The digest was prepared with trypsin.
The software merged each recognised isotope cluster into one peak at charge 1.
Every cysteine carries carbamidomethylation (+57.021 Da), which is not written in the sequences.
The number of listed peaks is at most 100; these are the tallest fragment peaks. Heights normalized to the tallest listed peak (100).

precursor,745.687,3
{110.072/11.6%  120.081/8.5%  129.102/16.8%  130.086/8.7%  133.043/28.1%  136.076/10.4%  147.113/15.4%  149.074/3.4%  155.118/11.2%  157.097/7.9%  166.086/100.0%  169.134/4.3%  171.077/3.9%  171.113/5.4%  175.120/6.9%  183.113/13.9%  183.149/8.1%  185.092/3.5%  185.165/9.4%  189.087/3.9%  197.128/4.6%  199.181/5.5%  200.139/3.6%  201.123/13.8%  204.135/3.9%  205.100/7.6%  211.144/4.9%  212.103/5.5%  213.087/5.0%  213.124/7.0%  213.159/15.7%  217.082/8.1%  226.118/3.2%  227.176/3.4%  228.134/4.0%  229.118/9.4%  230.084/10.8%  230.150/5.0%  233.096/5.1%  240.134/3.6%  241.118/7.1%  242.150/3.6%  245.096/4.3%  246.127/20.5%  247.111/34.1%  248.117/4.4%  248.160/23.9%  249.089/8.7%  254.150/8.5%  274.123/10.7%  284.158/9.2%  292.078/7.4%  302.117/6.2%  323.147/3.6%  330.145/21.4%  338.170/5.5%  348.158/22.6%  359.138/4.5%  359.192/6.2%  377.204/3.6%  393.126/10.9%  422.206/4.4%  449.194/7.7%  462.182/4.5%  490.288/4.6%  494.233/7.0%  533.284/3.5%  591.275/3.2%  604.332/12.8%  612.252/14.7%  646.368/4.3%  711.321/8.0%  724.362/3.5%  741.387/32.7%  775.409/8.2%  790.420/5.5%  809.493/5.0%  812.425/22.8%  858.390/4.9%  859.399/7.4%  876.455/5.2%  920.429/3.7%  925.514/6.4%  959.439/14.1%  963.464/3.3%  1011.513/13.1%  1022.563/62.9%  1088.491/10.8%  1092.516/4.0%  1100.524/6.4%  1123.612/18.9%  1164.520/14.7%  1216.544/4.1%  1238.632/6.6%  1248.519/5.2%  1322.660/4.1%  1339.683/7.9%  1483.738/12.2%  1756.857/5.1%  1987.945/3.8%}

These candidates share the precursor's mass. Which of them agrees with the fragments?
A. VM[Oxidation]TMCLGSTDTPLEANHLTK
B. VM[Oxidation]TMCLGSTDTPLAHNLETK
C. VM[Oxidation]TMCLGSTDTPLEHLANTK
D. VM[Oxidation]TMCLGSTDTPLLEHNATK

Answer: B
b and y ions matched to peaks: 12 for A, 16 for B, 12 for C and 12 for D.

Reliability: 0.99
Assigned peaks: 110.072 imm(H), 129.102 y1-H2O+, 130.086 y1-NH3+, 133.043 imm(C(cam)), 147.113 y1+, 183.113 b2-CH4SO+, 230.150 y2-H2O+, 247.111 b2+, 248.160 y2+, 284.158 b3-CH4SO+, 323.147 AHN internal, 330.145 b3-H2O+, 348.158 b3+, 359.192 y3-H2O+, 377.204 y3+, 393.126 TMC internal, 462.182 MCLG internal, 490.288 y4+, 494.233 HNLE internal, 533.284 PLAHN internal, 604.332 y5+, 646.368 PLAHNL internal, 724.362 y6-NH3+, 741.387 y6+, 812.425 y7+, 925.514 y8+, 1022.563 y9+, 1123.612 y10+, 1238.632 y11+, 1322.660 y12-NH3+, 1339.683 y12+, 1483.738 y14+, 1756.857 y16+